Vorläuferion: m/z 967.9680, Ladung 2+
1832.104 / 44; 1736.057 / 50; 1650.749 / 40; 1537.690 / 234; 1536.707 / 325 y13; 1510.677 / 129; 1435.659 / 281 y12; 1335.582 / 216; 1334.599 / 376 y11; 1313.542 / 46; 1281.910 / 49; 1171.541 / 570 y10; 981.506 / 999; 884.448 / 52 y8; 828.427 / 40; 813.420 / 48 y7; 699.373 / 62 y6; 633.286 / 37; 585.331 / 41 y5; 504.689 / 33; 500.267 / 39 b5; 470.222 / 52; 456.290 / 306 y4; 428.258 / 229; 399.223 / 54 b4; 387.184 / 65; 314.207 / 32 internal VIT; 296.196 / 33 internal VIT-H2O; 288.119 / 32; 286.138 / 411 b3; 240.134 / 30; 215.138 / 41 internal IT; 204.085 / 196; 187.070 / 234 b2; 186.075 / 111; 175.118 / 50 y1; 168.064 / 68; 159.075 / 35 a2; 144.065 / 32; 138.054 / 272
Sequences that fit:
1. GEVITTYC[+71.0371]P[+15.9949]ANNEPIAR [more likely than not, 70%]
Neutral mass: 1933.921 Da

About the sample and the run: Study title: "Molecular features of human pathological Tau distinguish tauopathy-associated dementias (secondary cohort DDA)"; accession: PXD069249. Source species: Homo sapiens. Brain homogenised, sarkosyl-insoluble fraction isolated, FASP digestion with trypsin, C18 desalting; nanoLC (120 min gradient, C18) on Q Exactive, label-free DDA with HCD. Conditions of this sample: material: brain tissue, Brodmann area 39; extract: sarkosyl-insoluble fraction; clinical group: corticobasal degeneration. Enzymatic digestion was performed using trypsin. The instrument was Q Exactive HF, and the fragmentation method was HCD.